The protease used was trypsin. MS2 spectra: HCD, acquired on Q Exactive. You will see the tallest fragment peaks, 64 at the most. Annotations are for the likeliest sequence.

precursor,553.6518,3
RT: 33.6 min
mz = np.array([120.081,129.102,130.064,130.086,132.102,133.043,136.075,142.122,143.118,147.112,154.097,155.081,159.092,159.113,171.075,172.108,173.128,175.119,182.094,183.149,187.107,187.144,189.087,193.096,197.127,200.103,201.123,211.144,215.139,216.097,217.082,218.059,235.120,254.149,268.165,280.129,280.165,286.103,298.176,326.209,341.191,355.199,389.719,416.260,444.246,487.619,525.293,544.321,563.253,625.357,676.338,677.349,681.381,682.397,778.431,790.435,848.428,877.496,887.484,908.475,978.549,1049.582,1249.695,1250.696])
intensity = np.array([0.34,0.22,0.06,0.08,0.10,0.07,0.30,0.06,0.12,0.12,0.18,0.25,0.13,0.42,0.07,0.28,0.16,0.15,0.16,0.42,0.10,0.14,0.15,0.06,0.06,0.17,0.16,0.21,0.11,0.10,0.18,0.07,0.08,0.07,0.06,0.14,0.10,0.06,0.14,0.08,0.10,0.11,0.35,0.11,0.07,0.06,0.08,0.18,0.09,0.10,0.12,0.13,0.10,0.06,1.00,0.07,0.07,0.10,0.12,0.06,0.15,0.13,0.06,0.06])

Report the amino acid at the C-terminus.
Arginine, i.e. R.

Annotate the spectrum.
175.119 [y1] | 416.260 [y4] | 544.321 [y5] | 341.191 [y6^2+] | 778.431 [y7] | 389.719 [y7^2+] | 877.496 [y8] | 1049.582 [y10] | 525.293 [y10^2+] | 1249.695 [y12] | 625.357 [y12^2+] | 200.103 [b2] | 681.381 [b7] | 978.549 [b10] | 182.094 [b2-H2O] | 280.129 [b3-NH3] | 172.108 [a2] | 280.165 [int. PLS-H2O] | 298.176 [int. PLS] | 1250.696 [y12 M+1]

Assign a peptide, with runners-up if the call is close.
QAPLSLATVPHQALGR (99%)

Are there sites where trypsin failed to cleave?
No missed cleavages.

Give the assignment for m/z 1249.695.
What appears at m/z 1249.695 is y12, namely the last 12 residues (SLATVPHQALGR), charge 1+.